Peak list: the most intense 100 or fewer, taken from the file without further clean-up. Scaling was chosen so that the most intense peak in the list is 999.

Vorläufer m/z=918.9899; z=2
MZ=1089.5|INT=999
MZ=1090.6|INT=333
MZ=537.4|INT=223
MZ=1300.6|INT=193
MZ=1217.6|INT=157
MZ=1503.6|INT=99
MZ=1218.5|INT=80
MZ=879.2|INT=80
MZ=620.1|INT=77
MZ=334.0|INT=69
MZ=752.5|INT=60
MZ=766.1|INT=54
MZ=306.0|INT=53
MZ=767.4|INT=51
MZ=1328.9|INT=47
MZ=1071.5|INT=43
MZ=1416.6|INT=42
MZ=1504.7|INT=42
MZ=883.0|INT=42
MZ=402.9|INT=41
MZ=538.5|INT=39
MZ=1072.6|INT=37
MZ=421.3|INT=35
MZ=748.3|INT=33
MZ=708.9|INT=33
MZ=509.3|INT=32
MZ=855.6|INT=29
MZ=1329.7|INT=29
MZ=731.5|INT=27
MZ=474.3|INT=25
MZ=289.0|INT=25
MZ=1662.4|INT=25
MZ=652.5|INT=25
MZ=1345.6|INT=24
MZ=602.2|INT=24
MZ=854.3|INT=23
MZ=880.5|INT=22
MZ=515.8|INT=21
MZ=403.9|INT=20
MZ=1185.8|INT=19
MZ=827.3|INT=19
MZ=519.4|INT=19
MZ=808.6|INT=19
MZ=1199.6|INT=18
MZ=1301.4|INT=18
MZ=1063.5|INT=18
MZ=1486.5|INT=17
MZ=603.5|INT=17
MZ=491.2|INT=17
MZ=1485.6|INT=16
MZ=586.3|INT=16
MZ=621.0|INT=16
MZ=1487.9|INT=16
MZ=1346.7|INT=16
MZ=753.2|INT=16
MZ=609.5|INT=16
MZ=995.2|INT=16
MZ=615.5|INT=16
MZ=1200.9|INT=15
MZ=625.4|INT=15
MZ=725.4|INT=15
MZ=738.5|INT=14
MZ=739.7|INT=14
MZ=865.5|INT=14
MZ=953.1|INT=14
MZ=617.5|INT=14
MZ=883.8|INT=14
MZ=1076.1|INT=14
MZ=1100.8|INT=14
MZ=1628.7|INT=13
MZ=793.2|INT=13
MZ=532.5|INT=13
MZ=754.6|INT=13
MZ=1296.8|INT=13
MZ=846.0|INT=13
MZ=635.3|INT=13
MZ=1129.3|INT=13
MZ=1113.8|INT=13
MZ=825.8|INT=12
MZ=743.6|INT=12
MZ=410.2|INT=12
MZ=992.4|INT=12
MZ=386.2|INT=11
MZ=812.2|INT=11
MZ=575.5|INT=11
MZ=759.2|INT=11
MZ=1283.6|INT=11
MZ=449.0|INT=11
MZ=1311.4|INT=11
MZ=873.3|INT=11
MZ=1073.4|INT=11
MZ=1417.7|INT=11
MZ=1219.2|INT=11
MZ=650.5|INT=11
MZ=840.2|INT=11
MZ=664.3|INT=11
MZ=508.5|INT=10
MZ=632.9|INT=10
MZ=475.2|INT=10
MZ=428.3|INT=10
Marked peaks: [(537.4, "y4"), (766.1, "y6 +ND"), (879.2, "y7 +L"), (1089.5, "y9 +PL"), (1217.6, "y10 +K"), (1345.6, "y11 +Q"), (1416.6, "y12 +A"), (708.9, "y12^2"), (1503.6, "y13 +S"), (752.5, "y13^2"), (334.0, "b2 +[Carbamidomethyl]-YL"), (421.3, "b3 +S"), (620.1, "b5 +AQ"), (1071.5, "b9"), (1300.6, "b11 +ND"), (402.9, "b3-H2O"), (602.2, "b5-H2O"), (306.0, "a2"), (538.5, "y4 iso1"), (621.0, "b5 iso1"), (1090.6, "y9 iso1"), (1218.5, "y10 iso1"), (1301.4, "b11 iso1"), (1346.7, "y11 iso1"), (1417.7, "y12 iso1"), (1504.7, "y13 iso1")]
Possible sequences: {"[Carbamidomethyl]-YLSAQKPLLNDSQFR": "80%"}

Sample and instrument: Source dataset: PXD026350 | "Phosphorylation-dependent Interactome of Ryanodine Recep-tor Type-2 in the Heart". organism=Mus musculus. Sample details: material: heart ventricle lysate. Digest: trypsin. MS/MS on LTQ Orbitrap Discovery, fragmentation by CID. Fragment tolerance: 0.5 m/z.